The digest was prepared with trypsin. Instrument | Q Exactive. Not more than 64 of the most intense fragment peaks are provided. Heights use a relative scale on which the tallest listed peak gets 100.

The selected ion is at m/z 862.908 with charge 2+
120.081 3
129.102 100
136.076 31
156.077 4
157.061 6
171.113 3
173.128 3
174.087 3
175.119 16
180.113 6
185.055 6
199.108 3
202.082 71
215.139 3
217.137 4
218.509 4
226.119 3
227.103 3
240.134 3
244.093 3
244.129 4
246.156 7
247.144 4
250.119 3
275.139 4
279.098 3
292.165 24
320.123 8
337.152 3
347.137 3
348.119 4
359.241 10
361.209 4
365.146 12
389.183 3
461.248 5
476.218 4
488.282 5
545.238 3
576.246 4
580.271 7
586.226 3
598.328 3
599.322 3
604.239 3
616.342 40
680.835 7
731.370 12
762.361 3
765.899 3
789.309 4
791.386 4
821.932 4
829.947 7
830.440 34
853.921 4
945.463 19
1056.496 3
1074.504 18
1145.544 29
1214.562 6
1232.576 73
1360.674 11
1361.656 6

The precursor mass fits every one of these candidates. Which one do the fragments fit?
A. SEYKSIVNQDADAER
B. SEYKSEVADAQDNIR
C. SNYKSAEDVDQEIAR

C, peptide SNYKSAEDVDQEIAR.

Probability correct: 0.99
Identified fragments:
136.076  imm(Y)
174.087  a2
175.119  y1
185.055  b2-NH3
202.082  b2
244.093  int DQ
246.156  y2
292.165  int YK
337.152  a3
347.137  b3-H2O
348.119  b3-NH3
359.241  y3
365.146  b3
476.218  b4-NH3
488.282  y4
580.271  b5
598.328  y5-H2O
616.342  y5
680.835  y12(2+)
731.370  y6
830.440  y7
945.463  y8
1056.496  y9-H2O
1074.504  y9
1145.544  y10
1214.562  y11-H2O
1232.576  y11
1360.674  y12